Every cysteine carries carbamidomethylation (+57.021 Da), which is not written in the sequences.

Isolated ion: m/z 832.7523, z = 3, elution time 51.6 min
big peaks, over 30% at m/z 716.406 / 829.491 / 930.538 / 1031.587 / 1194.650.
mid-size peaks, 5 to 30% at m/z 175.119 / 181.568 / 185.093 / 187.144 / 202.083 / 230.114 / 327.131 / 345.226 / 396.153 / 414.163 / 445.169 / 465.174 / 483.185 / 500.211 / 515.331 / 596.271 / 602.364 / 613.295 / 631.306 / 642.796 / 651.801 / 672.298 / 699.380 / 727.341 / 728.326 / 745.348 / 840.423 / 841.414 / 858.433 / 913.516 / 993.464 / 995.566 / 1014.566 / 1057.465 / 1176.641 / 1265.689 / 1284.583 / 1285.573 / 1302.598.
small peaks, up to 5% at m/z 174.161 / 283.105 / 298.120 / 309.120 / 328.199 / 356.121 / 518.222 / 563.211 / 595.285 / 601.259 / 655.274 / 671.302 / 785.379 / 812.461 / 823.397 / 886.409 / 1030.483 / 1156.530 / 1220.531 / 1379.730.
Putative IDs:
- QTNSSLGGIGDSNAYTTINSK(+42.01)K(+42.01)R [0.90]
Modified residues: acetylation on K21 and acetylation on K22 | Elemental formula: C103H170N32O40 | Monoisotopic mass: 2495.2252 Da | Matched intensity: 76% | Neutral mass: 2495.235 Da | Stretches of unproven order: Q1-T2, N3-S5, G10-D11
Labelled peaks: 175.119 is y1; 345.226 is y2; 515.331 is y3; 602.364 is y4; 716.406 is y5; 829.491 is y6; 930.538 is y7; 1031.587 is y8; 1194.650 is y9; 1265.689 is y10; 1379.730 is y11; 230.114 is b2; 518.222 is b5; 631.306 is b6; 745.348 is b8; 858.433 is b9; 1030.483 is b11; 1302.598 is b14; 328.199 is y2-NH3; 699.380 is y5-NH3; 812.461 is y6-NH3; 913.516 is y7-NH3; 1014.566 is y8-NH3; 1176.641 is y9-H2O; 327.131 is b3-NH3; 414.163 is b4-NH3; 500.211 is b5-H2O; 613.295 is b6-H2O; 671.302 is b7-NH3; 727.341 is b8-H2O; 728.326 is b8-NH3; 840.423 is b9-H2O; 841.414 is b9-NH3; 1284.583 is b14-H2O; 1285.573 is b14-NH3; 202.083 is internal NS

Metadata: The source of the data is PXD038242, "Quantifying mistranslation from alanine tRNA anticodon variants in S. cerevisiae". Species of origin: Saccharomyces cerevisiae. Experimental condition: material: cells; medium: medium lacking leucine and uracil. Protein cleavage by trypsin. Setup: Orbitrap Eclipse, HCD.